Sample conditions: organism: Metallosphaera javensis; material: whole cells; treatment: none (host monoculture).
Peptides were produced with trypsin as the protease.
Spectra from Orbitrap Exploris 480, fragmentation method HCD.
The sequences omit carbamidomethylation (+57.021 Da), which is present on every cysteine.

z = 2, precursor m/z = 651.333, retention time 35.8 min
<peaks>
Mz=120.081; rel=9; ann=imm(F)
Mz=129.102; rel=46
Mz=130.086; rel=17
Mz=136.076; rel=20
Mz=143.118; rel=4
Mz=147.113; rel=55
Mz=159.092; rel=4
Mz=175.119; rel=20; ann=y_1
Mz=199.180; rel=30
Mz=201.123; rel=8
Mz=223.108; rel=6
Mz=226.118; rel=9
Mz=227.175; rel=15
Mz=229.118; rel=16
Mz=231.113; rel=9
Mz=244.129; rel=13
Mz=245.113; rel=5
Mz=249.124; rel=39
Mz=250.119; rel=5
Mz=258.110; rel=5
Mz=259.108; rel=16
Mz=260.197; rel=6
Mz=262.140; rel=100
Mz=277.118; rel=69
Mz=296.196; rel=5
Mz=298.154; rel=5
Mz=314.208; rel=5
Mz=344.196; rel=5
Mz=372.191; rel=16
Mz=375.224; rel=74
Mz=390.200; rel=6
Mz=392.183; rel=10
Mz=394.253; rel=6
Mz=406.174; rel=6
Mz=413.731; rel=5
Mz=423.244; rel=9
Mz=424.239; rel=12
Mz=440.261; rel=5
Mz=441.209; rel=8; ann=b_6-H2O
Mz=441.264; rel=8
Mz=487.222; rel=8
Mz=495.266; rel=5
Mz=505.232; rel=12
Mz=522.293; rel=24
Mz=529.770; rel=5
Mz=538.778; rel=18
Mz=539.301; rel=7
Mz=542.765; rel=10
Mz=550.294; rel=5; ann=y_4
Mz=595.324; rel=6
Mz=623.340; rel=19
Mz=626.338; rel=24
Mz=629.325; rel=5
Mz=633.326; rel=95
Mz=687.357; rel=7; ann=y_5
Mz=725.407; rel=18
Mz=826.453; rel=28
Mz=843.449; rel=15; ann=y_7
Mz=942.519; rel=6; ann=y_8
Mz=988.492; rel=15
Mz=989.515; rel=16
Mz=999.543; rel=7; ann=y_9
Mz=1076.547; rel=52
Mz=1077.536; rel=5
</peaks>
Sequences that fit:
* GGTSGVGVHLFDR 90%
Mods: none; Chemical formula: C56H88N18O18; Calculated mass: 1300.6524 Da; Order taken from the database: G1-S4, G7-V8, L10-D12